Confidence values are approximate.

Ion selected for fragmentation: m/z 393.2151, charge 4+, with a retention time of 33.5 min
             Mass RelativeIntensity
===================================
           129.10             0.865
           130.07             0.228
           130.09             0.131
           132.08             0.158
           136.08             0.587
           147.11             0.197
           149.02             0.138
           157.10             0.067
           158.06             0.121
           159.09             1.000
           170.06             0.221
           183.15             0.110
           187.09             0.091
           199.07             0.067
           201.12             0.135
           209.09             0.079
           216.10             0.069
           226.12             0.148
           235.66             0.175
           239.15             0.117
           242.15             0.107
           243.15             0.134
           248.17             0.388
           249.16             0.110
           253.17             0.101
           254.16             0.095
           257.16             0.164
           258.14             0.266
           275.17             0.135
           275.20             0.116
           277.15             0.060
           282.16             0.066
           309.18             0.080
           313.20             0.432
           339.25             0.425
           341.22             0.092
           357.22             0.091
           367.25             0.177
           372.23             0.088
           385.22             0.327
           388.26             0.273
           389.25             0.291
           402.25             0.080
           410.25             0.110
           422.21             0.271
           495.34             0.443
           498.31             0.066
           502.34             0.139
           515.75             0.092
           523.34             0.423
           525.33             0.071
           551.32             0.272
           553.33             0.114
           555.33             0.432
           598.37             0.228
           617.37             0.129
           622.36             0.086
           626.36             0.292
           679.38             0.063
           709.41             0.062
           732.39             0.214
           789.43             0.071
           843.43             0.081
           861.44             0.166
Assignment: GVRPIWEDDINKK (high)
Mods: none
Formula: C70H112N20O21
Monoisotopic mass: 1568.8311 Da
Mass error: +0.1 ppm
Matched intensity: 47%
Bonds covered: 10 of 12
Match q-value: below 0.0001
Protein: Uncharacterized protein (FUG_LOCUS104012, A0A2H3G4X7)
Species: Gibberella zeae
Precursor neutral mass: 1568.831 Da
Annotated peaks:
y1 147.11
y3 389.25
y4 502.34
y5 617.37
y5++ 309.18
y6 732.39
y7 861.44
b2 157.10
b3 313.20
b4 410.25
b5 523.34
b6 709.41
y1-NH3 130.09
y3-NH3 372.23
y7-H2O 843.43
y7-H2O++ 422.21
y8-NH3++ 515.75
b5-H2O++ 253.17
a2 129.10
a5 495.34
internal NK 243.15
internal RP 254.16
internal RPI 367.25
internal RPIW 553.33
imm(W) 159.09

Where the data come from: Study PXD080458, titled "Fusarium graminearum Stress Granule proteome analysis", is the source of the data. The sample was prepared from Fusarium graminearum. Experimental condition: extract: stress granule-enriched fraction. For digestion, trypsin was used. Acquisition instrument: Q Exactive.